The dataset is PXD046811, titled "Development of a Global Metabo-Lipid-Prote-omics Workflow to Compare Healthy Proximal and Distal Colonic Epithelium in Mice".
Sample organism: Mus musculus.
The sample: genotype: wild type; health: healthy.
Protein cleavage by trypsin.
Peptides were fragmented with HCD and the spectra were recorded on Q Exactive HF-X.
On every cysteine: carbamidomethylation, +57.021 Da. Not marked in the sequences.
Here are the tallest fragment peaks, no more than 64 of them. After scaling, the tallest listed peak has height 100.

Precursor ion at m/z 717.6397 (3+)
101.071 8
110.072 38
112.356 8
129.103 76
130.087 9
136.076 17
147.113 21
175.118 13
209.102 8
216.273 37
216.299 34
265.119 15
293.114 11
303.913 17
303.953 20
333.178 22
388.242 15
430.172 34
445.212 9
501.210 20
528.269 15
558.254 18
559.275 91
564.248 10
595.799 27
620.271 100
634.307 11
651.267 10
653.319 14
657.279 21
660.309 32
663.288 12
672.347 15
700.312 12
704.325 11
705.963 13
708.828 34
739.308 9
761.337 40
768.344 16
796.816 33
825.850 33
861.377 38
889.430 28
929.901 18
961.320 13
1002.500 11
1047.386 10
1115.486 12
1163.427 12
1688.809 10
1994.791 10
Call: YEHAN[Deamidated]DDDTSLKSDPEGEK 0.98
Modified residues: deamidation on N5 | Formula: C88H131N23O40 | Calculated monoisotopic mass: 2149.8924 Da | Mass error: +2.3 ppm | Matched intensity: 67% | Backbone bonds with an ion: 14 of 18 | Protein match: Pyridoxal-dependent decarboxylase domain-containing protein 1 (Pdxdc1, Q99K01) | Position in protein: 525-543
Explained peaks:
101.071 8 ?
110.072 38 H immonium
112.356 8 ?
129.103 76 y1-H2O
130.087 9 y1-NH3
136.076 17 Y immonium
147.113 21 y1
175.118 13 ?
209.102 8 internal HA
216.273 37 ?
216.299 34 ?
265.119 15 a2
293.114 11 b2
303.913 17 ?
303.953 20 ?
333.178 22 y3
388.242 15 ?
430.172 34 b3
445.212 9 y8++
501.210 20 b4
528.269 15 ?
558.254 18 ?
559.275 91 y5
564.248 10 ?
595.799 27 y11++
620.271 100 y17+++
634.307 11 ?
651.267 10 ?
653.319 14 y12++
657.279 21 y6-NH3
660.309 32 ?
663.288 12 y18+++
672.347 15 ?
700.312 12 ?
704.325 11 ?
705.963 13 ?
708.828 34 ?
739.308 9 b13++
761.337 40 y7
768.344 16 y14++
796.816 33 b14++
825.850 33 y15++
861.377 38 y16++
889.430 28 y8
929.901 18 y17++
961.320 13 b8
1002.500 11 y9
1047.386 10 ?
1115.486 12 ?
1163.427 12 ?
1688.809 10 ?
1994.791 10 ?